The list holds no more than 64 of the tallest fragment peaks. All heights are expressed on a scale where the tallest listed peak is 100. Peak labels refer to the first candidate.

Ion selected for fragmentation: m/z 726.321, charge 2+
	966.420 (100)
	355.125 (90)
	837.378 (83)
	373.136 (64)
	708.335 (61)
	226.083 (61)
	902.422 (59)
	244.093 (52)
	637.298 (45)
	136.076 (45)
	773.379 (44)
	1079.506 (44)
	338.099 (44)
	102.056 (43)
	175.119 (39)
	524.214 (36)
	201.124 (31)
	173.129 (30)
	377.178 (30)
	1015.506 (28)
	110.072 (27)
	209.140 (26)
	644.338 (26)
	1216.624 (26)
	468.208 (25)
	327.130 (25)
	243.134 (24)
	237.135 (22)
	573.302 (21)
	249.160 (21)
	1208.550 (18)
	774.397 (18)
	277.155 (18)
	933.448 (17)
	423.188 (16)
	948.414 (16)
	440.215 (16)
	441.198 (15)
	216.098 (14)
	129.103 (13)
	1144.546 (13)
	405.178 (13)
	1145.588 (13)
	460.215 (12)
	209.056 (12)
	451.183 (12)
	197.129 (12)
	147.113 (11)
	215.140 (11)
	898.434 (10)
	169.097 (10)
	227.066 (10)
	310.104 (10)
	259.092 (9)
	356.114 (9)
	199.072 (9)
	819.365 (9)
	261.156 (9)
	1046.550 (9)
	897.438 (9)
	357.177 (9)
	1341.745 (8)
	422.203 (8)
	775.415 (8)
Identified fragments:
* 966.420 = y8
* 355.125 = b3-H2O
* 837.378 = y7
* 373.136 = b3
* 708.335 = y6
* 226.083 = b2-H2O
* 902.422 = y8-CH4SO
* 244.093 = b2
* 637.298 = y5
* 773.379 = y7-CH4SO
* 1079.506 = y9
* 102.056 = a1
* 175.119 = y1
* 524.214 = y4
* 377.178 = y3
* 1015.506 = y9-CH4SO
* 644.338 = y6-CH4SO
* 468.208 = b4-H2O
* 243.134 = internal EL
* 573.302 = y5-CH4SO
* 1208.550 = y10
* 948.414 = y8-H2O
* 216.098 = a2
* 1144.546 = y10-CH4SO
* 460.215 = y4-CH4SO
* 215.140 = internal EL-CO
* 227.066 = b2-NH3
* 259.092 = internal EE
* 819.365 = y7-H2O
* 357.177 = internal NEL
Potential peptides: {"ENELEEALM[+15.9949]SDR": "firm, 99%"}
Chemical formula: C57H94N16O26S
Matched intensity: 65%
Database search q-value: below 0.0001
Protein match: Translation initiation factor IF-2 (infB, Q7MYY7)
Residues: 388-399
Taxon: Photorhabdus laumondii
Order taken from the database: E1-N2, S10-D11

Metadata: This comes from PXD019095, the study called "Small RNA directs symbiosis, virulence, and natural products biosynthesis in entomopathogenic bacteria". Sample source (organism): Photorhabdus laumondii. For digestion, trypsin was used. Acquisition was done on Q Exactive.